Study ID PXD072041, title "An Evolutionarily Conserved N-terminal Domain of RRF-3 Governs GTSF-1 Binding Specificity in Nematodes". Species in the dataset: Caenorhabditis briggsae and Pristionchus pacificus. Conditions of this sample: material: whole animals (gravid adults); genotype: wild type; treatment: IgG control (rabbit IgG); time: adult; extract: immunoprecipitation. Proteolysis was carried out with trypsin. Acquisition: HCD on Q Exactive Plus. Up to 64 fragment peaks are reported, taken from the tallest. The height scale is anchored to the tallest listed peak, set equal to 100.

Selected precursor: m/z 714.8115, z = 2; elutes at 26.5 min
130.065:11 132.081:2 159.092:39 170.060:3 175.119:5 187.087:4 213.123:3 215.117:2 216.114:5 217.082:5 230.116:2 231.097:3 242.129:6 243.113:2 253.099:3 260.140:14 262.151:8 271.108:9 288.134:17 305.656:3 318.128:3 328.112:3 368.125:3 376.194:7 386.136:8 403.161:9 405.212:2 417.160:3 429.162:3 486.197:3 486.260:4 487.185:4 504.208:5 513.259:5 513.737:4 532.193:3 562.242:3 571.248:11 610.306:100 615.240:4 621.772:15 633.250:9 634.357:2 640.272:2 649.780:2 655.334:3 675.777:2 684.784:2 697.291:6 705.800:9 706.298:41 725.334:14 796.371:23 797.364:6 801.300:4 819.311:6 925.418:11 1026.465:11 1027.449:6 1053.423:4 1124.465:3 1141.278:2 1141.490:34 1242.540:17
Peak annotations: 175.119 (y1 +R); 262.151 (y2 +S); 376.194 (y3 +N); 513.259 (y4 +H); 610.306 (y5 +P); 725.334 (y6 +D); 796.371 (y7 +A); 925.418 (y8 +E); 1026.465 (y9 +T); 513.737 (y9^2+); 1141.490 (y10 +D); 571.248 (y10^2+); 1242.540 (y11 +T); 621.772 (y11^2+); 288.134 (b2 +WT); 403.161 (b3 +D); 504.208 (b4 +T); 633.250 (b5 +E); 819.311 (b7 +AD); 1053.423 (b9 +PH); 1124.465 (y10-NH3); 562.242 (y10-H2O^2+); 486.197 (b4-H2O); 615.240 (b5-H2O); 801.300 (b7-H2O); 260.140 (a2); 705.800 (precursor-H2O^2+); 706.298 (precursor-NH3^2+); 217.082 (TD internal); 231.097 (TE internal); 318.128 (TDT internal); 417.160 (DTEA internal); 159.092 (immonium W)
Candidate sequences: {"WTDTEADPHNSR": "99%"}
Modified residues: none; Elemental formula: C59H85N19O23; Precursor error: +1.3 ppm; Matched intensity: 79%; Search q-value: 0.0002